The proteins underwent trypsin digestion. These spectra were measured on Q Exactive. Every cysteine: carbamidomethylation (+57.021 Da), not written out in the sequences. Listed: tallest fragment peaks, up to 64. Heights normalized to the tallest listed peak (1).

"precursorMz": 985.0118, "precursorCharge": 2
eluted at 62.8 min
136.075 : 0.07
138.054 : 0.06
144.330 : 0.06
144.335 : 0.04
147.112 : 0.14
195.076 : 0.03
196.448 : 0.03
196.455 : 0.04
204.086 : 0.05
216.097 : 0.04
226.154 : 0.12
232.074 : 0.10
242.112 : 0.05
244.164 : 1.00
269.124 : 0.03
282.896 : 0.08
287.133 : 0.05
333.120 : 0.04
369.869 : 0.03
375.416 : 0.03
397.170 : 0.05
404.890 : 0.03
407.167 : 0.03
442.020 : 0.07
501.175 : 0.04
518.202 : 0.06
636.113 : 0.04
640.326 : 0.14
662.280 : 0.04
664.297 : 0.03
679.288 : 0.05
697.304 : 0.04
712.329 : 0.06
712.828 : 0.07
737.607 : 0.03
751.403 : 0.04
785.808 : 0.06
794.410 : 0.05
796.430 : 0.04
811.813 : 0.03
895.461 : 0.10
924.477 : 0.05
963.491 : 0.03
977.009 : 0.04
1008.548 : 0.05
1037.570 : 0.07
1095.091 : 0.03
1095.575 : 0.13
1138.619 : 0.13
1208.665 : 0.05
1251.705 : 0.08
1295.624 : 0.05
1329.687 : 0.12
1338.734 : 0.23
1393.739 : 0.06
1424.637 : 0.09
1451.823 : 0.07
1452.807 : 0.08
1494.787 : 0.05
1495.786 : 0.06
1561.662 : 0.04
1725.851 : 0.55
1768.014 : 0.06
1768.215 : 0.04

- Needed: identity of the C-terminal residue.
  The residue is lysine (K).

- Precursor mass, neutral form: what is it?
  Neutral mass = 2 × (m/z − 1.00728) = 1968.009 Da.

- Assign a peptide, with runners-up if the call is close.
  ACTGQLSLTLQRPPSDPK, confident

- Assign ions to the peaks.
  {"147.112": "y_1", "226.154": "y_2-H2O", "232.074": "b_2", "244.164": "y_2", "269.124": "internal TGQ-H2O", "287.133": "internal TGQ", "333.120": "b_3", "397.170": "internal PPSD", "501.175": "b_5-NH3", "518.202": "b_5", "640.326": "y_6", "796.430": "y_7", "924.477": "y_8", "1037.570": "y_9", "1138.619": "y_10", "1251.705": "y_11", "1329.687": "b_12", "1338.734": "y_12", "1451.823": "y_13", "1725.851": "b_16"}

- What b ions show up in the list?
  b2, b3, b5, b12 and b16.

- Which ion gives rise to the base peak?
  You are looking at y_2 at m/z 244.164, which corresponds to the last 2 residues (PK), charge 1+.

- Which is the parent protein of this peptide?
  PDZ and LIM domain 5b (PDLIM5, A0A671XU18), residues 73 to 90.

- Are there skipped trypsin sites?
  Zero missed sites.